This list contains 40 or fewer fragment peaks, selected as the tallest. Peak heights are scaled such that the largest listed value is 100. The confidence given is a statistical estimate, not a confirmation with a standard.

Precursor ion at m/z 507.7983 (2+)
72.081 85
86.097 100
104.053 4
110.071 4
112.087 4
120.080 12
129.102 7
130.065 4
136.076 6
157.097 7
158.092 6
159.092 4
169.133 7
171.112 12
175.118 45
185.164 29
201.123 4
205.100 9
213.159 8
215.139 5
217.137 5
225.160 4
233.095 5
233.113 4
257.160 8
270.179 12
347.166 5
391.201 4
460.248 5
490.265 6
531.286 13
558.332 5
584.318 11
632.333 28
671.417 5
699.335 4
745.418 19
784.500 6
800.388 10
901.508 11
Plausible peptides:
* IGVLTALGDR | firm
Modified residues: none
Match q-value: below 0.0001
Order taken from the database: G8-D9
Peak annotations:
mz,ion
72.081,V immonium
86.097,L/I immonium
112.087,R-NH3 immonium
129.102,internal GV-CO
157.097,internal GV
158.092,y1-NH3
171.112,b2
175.118,y1
185.164,internal VL-CO
213.159,internal VL
215.139,internal LT
270.179,b3
347.166,y3
460.248,y4
531.286,y5
632.333,y6
745.418,y7
901.508,y9

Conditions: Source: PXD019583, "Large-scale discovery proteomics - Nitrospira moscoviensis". Taxon: Nitrospira moscoviensis. Sample details: run type: fraction series; strain: M-1; genome: NZ_CP011801.1; material: cells; medium: NOB mineral salts medium with nitrite; setting: membrane bioreactor, steady state; extract: soluble protein fraction, high pH reversed-phase fractionated; fraction: high pH fraction 8. Cleavage enzyme: trypsin. Measured on Q Exactive.